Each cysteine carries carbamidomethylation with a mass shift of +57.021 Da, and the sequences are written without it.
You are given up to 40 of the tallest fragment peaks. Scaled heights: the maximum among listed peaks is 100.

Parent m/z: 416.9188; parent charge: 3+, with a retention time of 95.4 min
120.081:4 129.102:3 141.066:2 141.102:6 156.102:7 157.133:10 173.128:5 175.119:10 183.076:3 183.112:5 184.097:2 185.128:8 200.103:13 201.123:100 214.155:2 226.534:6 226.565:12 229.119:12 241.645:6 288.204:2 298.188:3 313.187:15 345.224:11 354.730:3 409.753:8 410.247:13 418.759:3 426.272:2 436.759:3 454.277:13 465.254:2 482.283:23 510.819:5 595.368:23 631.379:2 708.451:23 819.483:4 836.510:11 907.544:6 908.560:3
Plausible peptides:
* DILAQLLHGIR - very strong
Elemental formula: C56H97N17O15 | Precursor mass error: -0.3 ppm | Explained intensity: 82% | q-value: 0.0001 | From protein: ABC-type dipeptide/oligopeptide/nickel transport system, permease component (Ferpe_0407, H9UAK4) | Residues: 65-75 | Protein's organism: Fervidobacterium pennivorans | Measured neutral mass: 1247.735 Da
Peak identities: y1 +R (175.119), y2 +I (288.204), y3 +G (345.224), y4 +H (482.283), y4^2+ (241.645), y5 +L (595.368), y5^2+ (298.188), y6 +L (708.451), y6^2+ (354.730), y7 +Q (836.510), y7^2+ (418.759), y8 +A (907.544), y8^2+ (454.277), y9^2+ +L (510.819), b2 +DI (229.119), y4-NH3 (465.254), y7-NH3 (819.483), y7-NH3^2+ (410.247), a2 (201.123), internal LA-CO (157.133), internal LA (185.128), internal AQ (200.103), internal LAQ (313.187), internal ILAQ (426.272)

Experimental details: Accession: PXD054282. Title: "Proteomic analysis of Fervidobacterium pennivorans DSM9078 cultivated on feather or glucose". The sample under study is from Fervidobacterium pennivorans DSM 9078. Conditions of this sample: strain: DSM 9078; genome: CP003260. For digestion, trypsin was used. The mass spectrometer was Orbitrap Exploris 480.